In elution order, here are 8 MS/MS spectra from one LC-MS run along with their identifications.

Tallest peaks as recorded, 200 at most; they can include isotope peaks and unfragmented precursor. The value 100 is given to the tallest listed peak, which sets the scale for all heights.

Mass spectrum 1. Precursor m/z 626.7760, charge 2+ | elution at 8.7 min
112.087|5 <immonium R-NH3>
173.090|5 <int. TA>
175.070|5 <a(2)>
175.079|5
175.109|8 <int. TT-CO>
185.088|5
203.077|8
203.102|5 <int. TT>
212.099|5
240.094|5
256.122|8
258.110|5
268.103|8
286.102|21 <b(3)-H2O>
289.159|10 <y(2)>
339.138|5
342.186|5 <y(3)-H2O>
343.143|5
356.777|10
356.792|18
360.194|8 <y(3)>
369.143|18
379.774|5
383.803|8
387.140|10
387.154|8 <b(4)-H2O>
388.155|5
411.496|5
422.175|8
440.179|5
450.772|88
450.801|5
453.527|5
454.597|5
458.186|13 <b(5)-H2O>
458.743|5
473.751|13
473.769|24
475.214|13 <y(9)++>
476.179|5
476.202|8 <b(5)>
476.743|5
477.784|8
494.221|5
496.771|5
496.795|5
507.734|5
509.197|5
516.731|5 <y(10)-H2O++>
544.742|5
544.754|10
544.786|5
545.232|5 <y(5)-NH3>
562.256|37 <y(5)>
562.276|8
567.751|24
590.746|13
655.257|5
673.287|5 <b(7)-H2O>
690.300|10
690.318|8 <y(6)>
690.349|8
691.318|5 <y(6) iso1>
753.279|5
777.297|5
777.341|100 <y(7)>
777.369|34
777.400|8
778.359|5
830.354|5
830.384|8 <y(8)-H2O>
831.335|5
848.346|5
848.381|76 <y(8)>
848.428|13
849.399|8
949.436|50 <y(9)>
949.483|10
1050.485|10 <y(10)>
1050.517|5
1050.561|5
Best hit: DSTTASQSDANR
Conf.: secure
Mods: none
Error: +3.8 ppm
Explained intensity: 44%
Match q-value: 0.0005
Taxon: Cannabis sativa

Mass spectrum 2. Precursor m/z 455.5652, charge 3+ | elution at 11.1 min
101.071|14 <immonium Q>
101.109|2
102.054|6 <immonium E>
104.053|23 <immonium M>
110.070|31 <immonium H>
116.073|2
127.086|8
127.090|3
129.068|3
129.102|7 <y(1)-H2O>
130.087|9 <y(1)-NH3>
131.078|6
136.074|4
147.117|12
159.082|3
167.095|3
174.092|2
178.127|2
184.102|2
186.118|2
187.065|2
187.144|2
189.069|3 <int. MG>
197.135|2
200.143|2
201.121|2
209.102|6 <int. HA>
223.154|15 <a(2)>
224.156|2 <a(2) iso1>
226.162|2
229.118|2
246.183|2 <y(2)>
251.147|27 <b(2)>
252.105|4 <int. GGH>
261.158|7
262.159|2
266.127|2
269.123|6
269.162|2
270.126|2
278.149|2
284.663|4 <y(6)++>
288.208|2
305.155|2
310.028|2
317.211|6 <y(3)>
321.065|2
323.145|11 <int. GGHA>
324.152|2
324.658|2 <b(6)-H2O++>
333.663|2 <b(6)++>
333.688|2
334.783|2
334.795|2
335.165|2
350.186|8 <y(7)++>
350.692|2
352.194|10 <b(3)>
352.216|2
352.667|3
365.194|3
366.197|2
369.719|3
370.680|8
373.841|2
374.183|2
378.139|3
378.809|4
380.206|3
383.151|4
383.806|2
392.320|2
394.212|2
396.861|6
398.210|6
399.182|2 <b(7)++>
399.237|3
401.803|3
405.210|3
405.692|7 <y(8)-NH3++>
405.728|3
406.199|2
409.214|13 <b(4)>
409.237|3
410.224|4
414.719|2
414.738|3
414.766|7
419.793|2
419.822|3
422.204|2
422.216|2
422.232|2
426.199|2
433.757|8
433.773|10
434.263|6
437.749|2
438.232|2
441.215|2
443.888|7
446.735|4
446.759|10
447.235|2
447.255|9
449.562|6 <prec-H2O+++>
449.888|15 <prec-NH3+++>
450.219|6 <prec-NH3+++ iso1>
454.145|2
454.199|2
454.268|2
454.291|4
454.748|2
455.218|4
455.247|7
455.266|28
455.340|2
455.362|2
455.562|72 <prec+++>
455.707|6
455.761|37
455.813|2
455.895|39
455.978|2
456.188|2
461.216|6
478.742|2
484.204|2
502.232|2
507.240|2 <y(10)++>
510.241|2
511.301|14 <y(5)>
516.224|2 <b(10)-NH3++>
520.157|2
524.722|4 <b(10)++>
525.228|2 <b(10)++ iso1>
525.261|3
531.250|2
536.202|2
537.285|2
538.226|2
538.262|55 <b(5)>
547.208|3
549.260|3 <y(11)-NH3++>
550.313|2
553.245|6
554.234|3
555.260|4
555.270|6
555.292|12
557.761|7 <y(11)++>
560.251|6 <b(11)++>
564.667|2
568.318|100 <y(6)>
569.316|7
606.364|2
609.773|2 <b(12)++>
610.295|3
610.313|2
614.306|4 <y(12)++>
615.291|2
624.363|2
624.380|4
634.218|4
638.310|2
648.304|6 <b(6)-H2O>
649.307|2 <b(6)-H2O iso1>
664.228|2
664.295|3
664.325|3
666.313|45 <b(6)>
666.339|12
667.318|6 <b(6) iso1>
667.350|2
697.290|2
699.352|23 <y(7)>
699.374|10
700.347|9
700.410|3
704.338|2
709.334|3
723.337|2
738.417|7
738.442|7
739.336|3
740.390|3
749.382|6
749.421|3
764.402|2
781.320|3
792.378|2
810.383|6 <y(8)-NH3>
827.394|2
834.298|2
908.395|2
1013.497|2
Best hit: HITGEQMGGHAVK
Conf.: secure
Mods: none
Error: +5.2 ppm
Explained intensity: 49%
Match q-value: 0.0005

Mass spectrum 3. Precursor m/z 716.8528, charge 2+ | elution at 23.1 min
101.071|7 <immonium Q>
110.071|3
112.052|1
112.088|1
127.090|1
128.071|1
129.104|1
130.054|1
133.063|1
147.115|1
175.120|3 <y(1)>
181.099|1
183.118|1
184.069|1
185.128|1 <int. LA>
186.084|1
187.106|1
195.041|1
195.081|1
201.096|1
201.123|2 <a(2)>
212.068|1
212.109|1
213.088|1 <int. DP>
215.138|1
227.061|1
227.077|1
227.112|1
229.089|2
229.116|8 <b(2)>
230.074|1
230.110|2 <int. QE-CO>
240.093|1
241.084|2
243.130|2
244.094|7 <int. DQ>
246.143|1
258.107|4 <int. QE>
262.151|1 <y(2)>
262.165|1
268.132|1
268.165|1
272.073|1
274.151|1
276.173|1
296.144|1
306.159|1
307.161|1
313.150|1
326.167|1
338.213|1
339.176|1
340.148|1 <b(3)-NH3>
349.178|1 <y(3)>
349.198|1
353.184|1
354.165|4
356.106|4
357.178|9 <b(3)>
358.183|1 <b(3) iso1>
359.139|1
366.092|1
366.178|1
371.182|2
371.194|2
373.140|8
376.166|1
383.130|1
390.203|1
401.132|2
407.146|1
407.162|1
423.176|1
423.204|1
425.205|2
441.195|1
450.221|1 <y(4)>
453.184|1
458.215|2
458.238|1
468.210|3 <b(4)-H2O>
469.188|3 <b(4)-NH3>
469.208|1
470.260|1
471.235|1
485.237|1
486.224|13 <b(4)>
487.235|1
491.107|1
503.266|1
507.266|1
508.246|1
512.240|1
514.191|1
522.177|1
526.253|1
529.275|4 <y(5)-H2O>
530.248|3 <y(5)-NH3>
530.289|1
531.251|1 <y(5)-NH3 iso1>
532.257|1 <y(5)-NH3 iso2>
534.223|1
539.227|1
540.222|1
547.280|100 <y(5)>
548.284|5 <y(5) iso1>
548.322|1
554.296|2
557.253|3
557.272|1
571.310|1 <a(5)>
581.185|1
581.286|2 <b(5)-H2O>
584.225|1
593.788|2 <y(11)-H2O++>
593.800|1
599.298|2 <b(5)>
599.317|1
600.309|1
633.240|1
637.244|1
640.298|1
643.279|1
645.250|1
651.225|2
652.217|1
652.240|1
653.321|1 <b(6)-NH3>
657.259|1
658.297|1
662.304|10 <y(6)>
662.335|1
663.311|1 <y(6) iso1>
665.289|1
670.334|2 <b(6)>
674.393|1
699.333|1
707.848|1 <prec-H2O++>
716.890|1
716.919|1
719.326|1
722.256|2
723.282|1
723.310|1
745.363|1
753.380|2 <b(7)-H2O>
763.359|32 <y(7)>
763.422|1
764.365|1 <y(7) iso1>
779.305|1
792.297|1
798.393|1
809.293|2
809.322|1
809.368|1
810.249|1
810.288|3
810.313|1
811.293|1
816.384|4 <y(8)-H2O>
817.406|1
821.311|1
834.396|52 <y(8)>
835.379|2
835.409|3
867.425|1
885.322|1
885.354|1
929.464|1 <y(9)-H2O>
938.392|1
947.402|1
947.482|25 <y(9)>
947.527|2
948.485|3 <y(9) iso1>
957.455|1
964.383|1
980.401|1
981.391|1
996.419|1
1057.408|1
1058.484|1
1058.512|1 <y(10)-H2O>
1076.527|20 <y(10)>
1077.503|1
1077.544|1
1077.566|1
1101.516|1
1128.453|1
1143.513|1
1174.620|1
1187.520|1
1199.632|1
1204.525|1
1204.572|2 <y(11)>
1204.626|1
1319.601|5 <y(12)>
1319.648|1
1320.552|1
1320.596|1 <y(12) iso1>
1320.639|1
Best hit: IDQELATDPTSSR
Conf.: secure
Mods: none
Error: +4.8 ppm
Explained intensity: 69%
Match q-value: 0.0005

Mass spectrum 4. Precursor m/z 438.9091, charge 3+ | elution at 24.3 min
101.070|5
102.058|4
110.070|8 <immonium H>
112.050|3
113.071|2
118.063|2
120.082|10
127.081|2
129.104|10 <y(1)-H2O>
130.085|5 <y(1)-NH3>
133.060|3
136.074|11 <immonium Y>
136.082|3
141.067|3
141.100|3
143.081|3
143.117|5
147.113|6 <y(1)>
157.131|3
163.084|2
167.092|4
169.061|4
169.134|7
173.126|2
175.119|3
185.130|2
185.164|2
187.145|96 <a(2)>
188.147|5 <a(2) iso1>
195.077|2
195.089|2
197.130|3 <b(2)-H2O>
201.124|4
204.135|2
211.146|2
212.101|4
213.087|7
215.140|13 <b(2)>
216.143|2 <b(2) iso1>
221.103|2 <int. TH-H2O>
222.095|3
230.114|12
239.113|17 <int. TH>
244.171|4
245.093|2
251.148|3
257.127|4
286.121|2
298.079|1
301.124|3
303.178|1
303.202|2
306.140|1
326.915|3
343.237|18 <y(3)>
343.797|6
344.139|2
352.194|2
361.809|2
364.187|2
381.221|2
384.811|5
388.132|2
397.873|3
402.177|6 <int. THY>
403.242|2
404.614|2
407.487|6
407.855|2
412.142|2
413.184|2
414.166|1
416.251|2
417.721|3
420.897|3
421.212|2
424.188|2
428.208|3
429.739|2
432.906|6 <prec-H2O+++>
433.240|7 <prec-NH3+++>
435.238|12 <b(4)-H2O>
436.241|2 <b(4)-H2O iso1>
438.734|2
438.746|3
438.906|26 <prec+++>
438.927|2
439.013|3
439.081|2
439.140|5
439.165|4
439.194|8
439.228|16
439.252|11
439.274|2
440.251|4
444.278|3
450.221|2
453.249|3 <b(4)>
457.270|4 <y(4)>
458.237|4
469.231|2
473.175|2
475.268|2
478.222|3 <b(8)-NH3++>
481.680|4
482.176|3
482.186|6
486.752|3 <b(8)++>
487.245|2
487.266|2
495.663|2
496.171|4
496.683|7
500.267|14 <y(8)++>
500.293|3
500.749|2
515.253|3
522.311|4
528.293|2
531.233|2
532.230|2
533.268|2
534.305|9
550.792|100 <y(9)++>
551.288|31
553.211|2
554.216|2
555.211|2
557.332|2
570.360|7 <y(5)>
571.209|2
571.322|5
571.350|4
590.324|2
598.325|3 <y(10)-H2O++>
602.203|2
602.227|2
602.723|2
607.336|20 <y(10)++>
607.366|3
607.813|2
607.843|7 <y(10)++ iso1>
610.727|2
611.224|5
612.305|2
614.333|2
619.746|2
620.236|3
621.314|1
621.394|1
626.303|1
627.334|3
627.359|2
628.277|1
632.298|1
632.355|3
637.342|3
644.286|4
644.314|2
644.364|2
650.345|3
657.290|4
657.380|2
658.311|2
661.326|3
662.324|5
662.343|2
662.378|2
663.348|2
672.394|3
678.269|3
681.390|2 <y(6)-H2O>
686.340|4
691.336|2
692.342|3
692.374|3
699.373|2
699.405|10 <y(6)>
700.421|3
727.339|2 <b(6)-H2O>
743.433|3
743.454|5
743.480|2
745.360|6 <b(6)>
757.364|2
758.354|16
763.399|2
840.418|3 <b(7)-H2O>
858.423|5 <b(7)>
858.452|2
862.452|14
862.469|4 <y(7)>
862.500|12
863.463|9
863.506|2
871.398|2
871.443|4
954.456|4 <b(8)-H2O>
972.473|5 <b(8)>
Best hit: TLTHYELNPVK
Conf.: secure
Mods: none
Error: +5.7 ppm
Explained intensity: 45%
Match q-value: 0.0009

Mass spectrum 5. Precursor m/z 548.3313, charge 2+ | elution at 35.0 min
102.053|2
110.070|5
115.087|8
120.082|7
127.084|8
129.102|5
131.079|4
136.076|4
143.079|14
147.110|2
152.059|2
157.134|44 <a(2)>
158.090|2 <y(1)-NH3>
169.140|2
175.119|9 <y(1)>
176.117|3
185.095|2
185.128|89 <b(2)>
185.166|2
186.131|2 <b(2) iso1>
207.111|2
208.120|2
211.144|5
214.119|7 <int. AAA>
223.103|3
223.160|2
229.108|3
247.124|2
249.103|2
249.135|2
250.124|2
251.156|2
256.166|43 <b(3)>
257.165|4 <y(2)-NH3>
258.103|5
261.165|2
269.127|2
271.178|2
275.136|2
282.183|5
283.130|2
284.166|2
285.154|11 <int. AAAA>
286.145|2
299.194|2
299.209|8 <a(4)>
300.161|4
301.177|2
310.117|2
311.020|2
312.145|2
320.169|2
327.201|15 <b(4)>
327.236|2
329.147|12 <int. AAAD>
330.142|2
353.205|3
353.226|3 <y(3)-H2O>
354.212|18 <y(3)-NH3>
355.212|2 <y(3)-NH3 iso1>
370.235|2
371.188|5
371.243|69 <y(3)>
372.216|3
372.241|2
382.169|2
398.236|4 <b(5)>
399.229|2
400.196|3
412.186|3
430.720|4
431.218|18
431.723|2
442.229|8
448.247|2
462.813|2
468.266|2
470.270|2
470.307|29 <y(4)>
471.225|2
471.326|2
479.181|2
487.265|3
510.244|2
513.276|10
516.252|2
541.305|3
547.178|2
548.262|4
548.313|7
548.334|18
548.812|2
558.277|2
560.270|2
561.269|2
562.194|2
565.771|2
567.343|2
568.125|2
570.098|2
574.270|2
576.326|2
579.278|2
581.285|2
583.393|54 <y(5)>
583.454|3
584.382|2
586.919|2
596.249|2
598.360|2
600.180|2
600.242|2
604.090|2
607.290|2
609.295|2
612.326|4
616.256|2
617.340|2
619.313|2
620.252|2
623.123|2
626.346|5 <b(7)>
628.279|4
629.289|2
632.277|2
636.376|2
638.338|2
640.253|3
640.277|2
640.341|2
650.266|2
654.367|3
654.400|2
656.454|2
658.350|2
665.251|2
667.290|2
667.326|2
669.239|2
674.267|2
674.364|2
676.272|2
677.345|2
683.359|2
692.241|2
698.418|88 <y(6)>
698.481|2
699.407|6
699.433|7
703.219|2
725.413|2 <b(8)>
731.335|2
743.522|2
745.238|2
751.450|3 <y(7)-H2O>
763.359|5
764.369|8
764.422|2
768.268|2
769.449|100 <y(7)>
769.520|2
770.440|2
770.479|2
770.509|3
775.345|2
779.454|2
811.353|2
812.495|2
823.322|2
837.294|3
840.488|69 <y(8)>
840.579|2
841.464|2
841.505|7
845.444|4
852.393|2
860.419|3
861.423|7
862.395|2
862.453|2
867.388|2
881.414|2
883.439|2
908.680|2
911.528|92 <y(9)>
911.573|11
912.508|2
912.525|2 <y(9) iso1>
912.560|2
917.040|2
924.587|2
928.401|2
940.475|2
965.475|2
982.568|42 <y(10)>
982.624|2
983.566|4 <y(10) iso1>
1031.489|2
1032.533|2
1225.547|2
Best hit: LAAAADLVPVR
Conf.: secure
Mods: none
Error: +3.0 ppm
Explained intensity: 63%
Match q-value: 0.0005

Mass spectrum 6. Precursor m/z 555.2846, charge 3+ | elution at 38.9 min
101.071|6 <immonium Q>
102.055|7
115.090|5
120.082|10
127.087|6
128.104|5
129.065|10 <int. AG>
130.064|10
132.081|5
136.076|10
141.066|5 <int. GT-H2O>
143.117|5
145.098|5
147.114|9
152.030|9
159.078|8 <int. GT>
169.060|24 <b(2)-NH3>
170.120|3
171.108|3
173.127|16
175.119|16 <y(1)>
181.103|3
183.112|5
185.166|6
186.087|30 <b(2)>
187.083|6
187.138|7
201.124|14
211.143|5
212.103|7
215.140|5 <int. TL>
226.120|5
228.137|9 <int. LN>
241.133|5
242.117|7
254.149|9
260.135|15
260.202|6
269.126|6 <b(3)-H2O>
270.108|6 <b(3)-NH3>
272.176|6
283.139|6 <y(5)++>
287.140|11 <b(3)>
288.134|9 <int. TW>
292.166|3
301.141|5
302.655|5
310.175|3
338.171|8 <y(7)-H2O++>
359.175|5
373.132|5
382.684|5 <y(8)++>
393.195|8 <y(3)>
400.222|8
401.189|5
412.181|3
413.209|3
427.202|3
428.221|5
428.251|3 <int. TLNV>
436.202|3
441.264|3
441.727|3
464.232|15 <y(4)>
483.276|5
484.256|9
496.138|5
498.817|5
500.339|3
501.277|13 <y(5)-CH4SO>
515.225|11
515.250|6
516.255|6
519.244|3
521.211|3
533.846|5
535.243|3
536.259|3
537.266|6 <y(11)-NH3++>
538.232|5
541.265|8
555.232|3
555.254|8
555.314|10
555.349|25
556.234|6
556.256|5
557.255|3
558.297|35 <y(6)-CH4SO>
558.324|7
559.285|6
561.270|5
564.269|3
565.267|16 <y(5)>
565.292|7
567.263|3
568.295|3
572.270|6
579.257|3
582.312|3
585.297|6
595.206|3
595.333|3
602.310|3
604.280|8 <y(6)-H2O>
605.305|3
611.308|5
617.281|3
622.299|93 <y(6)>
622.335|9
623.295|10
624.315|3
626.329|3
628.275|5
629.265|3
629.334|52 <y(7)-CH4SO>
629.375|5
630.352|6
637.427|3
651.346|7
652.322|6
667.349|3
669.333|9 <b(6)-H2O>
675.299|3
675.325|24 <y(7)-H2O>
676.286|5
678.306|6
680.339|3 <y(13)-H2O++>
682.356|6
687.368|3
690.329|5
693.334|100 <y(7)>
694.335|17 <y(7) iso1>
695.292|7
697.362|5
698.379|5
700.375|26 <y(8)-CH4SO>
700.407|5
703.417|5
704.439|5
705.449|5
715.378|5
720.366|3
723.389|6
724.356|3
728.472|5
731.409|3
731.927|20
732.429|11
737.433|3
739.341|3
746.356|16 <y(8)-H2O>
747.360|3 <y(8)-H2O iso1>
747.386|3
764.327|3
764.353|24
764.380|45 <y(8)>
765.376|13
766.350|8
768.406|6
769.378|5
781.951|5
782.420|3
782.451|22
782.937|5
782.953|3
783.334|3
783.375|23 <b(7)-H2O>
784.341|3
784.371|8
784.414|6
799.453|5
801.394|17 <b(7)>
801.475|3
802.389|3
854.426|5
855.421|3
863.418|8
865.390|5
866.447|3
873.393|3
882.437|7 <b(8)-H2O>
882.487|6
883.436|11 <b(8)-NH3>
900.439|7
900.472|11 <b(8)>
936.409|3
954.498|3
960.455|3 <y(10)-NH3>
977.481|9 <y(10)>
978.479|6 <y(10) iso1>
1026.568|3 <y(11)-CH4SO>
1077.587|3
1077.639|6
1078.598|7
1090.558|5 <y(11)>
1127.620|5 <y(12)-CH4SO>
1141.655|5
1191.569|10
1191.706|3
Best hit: GQTWTLNVAAGTAM(ox)AR
Conf.: secure
Mods: oxidation on M14
Error: +10.3 ppm
Explained intensity: 46%
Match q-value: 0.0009

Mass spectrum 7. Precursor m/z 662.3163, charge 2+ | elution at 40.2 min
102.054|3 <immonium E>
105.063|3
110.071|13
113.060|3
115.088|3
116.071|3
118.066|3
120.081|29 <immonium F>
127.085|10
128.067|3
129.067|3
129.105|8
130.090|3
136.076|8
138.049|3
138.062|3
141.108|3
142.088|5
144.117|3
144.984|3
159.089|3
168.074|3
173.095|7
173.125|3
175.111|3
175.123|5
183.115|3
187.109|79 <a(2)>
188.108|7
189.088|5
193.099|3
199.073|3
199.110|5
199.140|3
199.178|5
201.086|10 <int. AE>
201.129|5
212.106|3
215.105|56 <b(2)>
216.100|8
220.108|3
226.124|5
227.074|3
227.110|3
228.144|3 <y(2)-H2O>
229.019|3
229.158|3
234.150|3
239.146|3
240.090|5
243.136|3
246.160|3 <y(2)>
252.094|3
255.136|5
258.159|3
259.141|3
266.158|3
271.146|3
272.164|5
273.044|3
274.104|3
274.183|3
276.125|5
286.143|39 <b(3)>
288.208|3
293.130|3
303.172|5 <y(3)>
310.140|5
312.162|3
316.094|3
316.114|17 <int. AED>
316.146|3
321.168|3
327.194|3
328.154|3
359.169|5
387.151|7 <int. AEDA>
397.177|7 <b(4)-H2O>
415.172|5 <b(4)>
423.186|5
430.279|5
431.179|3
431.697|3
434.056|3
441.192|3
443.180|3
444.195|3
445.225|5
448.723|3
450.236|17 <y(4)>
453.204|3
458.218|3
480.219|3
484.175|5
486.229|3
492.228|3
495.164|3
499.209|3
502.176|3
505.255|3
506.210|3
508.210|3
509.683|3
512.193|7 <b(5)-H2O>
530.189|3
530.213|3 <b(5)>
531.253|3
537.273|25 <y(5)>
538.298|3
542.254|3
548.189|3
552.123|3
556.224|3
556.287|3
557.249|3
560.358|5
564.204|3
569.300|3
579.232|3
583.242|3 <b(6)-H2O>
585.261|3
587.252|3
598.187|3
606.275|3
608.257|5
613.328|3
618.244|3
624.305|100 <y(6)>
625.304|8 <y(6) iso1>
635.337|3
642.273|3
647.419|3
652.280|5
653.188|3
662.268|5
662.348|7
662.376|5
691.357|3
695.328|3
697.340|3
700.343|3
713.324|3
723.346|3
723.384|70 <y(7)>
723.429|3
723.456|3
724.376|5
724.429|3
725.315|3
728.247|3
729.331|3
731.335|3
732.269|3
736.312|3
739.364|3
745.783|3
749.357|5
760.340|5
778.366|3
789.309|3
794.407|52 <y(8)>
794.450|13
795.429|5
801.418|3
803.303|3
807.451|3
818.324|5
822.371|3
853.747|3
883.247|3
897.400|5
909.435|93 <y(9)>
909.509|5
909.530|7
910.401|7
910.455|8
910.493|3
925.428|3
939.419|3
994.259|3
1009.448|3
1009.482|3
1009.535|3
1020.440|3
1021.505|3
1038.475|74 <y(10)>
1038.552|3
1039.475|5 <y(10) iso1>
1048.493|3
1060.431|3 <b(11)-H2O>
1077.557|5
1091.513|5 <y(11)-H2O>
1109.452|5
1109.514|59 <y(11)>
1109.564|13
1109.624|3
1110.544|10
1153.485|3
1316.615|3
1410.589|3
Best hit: DVAEDAVSSFGAR
Conf.: secure
Mods: none
Error: +5.9 ppm
Explained intensity: 53%
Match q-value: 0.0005

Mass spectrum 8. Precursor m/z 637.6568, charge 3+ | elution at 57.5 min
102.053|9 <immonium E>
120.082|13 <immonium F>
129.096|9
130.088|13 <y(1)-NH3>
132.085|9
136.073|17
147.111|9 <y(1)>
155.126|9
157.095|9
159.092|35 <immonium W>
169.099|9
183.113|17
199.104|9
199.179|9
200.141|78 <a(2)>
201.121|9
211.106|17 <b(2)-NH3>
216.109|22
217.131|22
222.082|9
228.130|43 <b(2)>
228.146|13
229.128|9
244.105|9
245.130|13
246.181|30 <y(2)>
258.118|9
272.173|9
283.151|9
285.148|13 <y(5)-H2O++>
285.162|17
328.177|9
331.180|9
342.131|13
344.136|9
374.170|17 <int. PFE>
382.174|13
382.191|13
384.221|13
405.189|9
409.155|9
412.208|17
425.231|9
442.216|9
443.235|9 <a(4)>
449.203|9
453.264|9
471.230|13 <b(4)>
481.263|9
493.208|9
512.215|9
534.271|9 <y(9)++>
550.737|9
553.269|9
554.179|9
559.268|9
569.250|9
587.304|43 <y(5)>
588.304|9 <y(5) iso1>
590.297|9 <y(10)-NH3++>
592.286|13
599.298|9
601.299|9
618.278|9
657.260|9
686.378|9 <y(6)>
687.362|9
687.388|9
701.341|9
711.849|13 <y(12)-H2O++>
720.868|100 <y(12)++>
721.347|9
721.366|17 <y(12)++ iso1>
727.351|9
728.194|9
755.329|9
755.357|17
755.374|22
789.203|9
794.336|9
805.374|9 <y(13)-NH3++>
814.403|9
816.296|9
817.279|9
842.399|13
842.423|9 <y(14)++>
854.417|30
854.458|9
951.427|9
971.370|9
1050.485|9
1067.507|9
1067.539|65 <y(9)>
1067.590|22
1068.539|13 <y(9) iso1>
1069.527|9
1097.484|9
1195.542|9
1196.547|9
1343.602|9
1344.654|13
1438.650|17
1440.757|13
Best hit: NLGWPFEPFHVPEDVK
Conf.: probable
Mods: none
Error: +6.4 ppm
Explained intensity: 42%
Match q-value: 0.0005

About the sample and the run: Sample from Cannabis sativa. The study asks how cadmium and zinc stress affect bast fibre formation in young hemp hypocotyls, and whether silicon protects against them. Plants were grown as control, silicon alone, cadmium, cadmium plus silicon, zinc, and zinc plus silicon, with 4 biological replicates each. Hypocotyl cell wall proteins were extracted in fractions and analysed by proteomics alongside microscopy. Conditions of this sample: material: hypocotyl; treatment: cadmium + silicon. Protease used: trypsin. Instrument: TripleTOF 6600 (fragmentation by CID).